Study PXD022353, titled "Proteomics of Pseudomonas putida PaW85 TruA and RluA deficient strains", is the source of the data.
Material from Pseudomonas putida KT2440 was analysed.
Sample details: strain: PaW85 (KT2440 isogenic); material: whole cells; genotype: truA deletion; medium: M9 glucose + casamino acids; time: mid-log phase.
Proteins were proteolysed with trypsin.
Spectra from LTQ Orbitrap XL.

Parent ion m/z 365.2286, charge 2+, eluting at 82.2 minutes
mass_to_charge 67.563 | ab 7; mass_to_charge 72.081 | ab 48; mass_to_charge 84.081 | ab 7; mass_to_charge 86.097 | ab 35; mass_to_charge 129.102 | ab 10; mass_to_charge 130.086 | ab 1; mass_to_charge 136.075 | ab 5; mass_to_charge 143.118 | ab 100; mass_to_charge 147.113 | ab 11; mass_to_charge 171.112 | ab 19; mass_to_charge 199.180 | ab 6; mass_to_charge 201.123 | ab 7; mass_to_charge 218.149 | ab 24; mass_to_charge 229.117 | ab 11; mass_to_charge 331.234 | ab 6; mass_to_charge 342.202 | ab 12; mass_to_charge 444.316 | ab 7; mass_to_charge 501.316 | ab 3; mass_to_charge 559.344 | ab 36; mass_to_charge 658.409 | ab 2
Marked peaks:
147.113  y1
218.149  y2
331.234  y3
444.316  y4
559.344  y5
658.409  y6
171.112  b2
129.102  y1-H2O
130.086  y1-NH3
201.123  y2-NH3
143.118  a2
229.117  DL internal
342.202  DLL internal
72.081  imm. V
84.081  imm. K-NH3
86.097  imm. L/I
Possible identities:
- AVDLLAK - 0.99
Molecular formula: C33H60N8O10
Calculated mass: 728.4432 Da
Mass error: -0.8 ppm
Cleavages seen: 6 of 6
Order not shown by the fragments: none